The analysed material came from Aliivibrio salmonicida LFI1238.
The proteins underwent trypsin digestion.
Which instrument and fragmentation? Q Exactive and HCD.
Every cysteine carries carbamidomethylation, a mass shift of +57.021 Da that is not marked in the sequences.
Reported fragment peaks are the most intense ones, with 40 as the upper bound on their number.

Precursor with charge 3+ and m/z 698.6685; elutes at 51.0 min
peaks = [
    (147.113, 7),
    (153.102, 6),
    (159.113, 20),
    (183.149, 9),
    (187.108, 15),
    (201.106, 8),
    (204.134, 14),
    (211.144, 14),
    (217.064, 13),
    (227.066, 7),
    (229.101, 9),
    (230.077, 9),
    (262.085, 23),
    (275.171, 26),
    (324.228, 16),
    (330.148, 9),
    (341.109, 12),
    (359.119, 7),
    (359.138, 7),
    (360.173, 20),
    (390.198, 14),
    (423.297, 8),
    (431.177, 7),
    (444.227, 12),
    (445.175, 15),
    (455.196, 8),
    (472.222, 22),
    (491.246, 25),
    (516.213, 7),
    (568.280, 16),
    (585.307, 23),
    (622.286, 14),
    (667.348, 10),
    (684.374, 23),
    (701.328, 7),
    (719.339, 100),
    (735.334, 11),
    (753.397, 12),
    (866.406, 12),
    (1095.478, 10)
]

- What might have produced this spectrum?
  {"M(ox)NPLLVSVEDNFPMTDAGK": "near certain"}

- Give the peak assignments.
  147.113 = y1, 204.134 = y2, 275.171 = y3, 390.198 = y4, 491.246 = y5, 622.286 = y6, 719.339 = y7, 360.173 = y7²⁺, 866.406 = y8, 1095.478 = y10, 262.085 = b2, 359.138 = b3, 472.222 = b4, 585.307 = b5, 684.374 = b6, 187.108 = y2-NH3, 701.328 = y7-H2O, 455.196 = b4-NH3, 568.280 = b5-NH3, 667.348 = b6-NH3, 753.397 = b7-H2O, 444.227 = a4, 183.149 = internal PL-CO, 201.106 = internal PM-CO, 211.144 = internal PL, 229.101 = internal PM, 230.077 = internal DN, 324.228 = internal PLL, 330.148 = internal PMT, 341.109 = internal EDN-H2O, 359.119 = internal EDN, 423.297 = internal PLLV, 431.177 = internal SVED, 445.175 = internal PMTD, 516.213 = internal PMTDA